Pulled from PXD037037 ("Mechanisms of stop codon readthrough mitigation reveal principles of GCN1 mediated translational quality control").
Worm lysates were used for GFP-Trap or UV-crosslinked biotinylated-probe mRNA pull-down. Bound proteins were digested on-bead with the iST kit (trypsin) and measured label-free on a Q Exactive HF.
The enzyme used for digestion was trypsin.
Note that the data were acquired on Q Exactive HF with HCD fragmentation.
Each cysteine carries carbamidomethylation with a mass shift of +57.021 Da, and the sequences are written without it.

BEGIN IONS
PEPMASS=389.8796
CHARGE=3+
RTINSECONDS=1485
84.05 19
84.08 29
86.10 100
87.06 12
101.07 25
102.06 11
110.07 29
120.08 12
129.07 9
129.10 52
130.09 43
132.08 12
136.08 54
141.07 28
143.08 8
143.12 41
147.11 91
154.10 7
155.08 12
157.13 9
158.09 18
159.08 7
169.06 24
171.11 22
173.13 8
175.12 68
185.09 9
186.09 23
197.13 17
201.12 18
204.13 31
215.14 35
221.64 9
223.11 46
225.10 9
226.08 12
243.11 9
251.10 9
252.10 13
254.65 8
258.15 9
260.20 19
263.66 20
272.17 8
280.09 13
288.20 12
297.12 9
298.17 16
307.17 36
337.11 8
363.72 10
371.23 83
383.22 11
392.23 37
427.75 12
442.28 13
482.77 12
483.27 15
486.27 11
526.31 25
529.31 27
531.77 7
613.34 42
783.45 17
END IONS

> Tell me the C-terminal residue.
That is arginine (R).

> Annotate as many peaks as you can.
175.12: y1, 288.20: y2, 526.31: y4, 263.66: y4 2+, 613.34: y5, 307.17: y5 2+, 363.72: y6 2+, 783.45: y7, 392.23: y7 2+, 427.75: y8 2+, 186.09: b2, 254.65: y4-H2O 2+, 298.17: y5-H2O 2+, 383.22: y7-H2O 2+, 482.77: y9-H2O 2+, 483.27: y9-NH3 2+, 169.06: b2-NH3, 297.12: b3-NH3, 158.09: a2, 258.15: internal GLS, 84.05: imm Q-NH3, 86.10: imm L/I, 87.06: imm N, 101.07: imm Q, 110.07: imm H

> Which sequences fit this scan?
ANQAGLSHTIR (almost certain)

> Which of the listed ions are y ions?
y1, y2, y4, y5, y6, y7 and y8.

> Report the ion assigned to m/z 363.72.
m/z 363.72 = y6 2+; the last 6 residues (LSHTIR), charge 2+.